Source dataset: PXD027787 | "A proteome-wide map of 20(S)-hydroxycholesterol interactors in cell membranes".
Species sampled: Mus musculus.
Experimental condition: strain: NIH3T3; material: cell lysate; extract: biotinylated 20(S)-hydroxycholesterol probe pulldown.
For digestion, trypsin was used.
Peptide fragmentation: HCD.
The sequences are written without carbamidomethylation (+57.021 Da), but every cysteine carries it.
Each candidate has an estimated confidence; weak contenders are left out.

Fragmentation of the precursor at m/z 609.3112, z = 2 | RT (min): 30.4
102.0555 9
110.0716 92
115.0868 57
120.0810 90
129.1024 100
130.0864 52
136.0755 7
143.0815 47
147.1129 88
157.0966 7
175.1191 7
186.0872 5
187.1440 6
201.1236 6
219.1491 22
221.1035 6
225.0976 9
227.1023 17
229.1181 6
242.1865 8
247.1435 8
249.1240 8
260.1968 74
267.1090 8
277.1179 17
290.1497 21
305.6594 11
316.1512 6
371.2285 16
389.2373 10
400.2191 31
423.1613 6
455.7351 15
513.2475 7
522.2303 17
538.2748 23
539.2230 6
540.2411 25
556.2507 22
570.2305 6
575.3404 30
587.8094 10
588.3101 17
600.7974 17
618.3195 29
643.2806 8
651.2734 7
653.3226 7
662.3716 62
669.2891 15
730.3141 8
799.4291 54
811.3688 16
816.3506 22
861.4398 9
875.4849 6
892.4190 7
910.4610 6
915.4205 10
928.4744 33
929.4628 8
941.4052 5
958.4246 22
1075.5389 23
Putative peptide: [Carbamyl]-VFEHSSVELK, probability 90%
Matched intensity: 78%
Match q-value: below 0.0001
Protein's organism: Mus musculus
Explained peaks: {"102.0555": "Imm-E", "110.0716": "Imm-H", "115.0868": "a1", "120.0810": "Imm-F", "129.1024": "y1-H2O", "130.0864": "y1-NH3", "143.0815": "b1", "147.1129": "y1", "201.1236": "internal VE-CO", "225.0976": "internal HS", "229.1181": "internal VE", "242.1865": "y2-H2O", "249.1240": "internal FE-CO", "260.1968": "y2", "267.1090": "internal EH", "277.1179": "internal FE", "290.1497": "b2", "316.1512": "internal SVE", "371.2285": "y3-H2O", "389.2373": "y3", "400.2191": "y7(2+)", "455.7351": "y8-H2O(2+)", "538.2748": "y9(2+)", "556.2507": "b4", "575.3404": "y5", "600.7974": "precursor-NH3(2+)", "643.2806": "b5", "662.3716": "y6", "730.3141": "b6", "799.4291": "y7", "811.3688": "b7-H2O", "910.4610": "y8-H2O", "928.4744": "y8", "958.4246": "b8", "1075.5389": "y9"}